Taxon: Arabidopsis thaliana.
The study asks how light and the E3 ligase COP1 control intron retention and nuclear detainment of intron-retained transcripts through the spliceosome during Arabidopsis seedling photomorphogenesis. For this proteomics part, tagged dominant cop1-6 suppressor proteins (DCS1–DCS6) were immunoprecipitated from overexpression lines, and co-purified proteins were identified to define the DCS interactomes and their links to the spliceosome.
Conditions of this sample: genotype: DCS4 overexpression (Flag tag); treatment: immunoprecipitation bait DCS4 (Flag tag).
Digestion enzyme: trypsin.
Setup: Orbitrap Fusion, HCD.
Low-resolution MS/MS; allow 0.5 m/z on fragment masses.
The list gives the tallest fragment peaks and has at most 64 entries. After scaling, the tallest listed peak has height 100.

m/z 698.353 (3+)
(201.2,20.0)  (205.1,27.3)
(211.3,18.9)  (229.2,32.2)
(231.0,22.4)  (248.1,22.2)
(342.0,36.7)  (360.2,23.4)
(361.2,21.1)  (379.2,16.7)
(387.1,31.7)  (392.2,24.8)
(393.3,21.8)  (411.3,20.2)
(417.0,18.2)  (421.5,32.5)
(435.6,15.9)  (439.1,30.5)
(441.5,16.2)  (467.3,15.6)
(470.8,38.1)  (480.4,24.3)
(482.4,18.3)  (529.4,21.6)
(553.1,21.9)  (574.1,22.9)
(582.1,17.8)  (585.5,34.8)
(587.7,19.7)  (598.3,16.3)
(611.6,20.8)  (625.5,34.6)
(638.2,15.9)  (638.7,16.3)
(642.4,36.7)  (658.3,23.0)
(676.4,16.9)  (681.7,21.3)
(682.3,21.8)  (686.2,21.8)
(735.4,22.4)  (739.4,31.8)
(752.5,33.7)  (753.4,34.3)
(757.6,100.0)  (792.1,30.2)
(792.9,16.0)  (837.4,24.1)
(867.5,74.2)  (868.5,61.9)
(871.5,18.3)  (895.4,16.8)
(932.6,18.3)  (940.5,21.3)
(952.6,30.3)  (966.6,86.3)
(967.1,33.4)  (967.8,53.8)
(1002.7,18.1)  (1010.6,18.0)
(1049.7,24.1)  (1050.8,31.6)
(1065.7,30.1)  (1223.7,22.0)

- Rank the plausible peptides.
  M[+15.9949]GNPLLDISAVVDDEFLTK (99%)

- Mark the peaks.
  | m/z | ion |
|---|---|
| 205.1 | b2+ |
| 248.1 | y2+ |
| 529.4 | b5+ |
| 642.4 | b6+ |
| 735.4 | y6-NH3+ |
| 739.4 | b7-H2O+ |
| 752.5 | y6+ |
| 757.6 | b7+ |
| 867.5 | y7+ |
| 940.5 | b9-NH3+ |
| 966.6 | y8+ |
| 1010.6 | b10-H2O+ |
| 1065.7 | y9+ |
| 1223.7 | y11+ |